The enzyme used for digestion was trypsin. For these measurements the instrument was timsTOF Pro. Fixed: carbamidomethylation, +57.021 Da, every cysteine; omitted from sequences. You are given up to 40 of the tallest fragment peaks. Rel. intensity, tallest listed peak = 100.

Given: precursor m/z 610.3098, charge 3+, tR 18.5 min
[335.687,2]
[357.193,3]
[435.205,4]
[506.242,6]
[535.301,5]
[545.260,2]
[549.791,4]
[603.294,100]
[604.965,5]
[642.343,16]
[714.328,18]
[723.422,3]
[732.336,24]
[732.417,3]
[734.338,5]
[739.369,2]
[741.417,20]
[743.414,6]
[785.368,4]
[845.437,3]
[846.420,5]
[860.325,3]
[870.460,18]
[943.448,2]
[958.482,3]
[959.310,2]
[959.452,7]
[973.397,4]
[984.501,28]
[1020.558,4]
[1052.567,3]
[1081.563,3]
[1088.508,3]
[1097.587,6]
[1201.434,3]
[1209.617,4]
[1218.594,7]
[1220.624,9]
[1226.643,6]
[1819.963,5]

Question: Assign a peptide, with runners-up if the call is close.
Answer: LKAEAEVENLEPACGAK, probability 99%

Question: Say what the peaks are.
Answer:
435.21  y4
506.24  y5
603.29  y6
642.34  b6
714.33  y7-H2O
732.34  y7
741.42  b7
785.37  y15-H2O++
870.46  b8
984.50  b9
1088.51  y10
1097.59  b10
1209.62  b11-NH3
1226.64  b11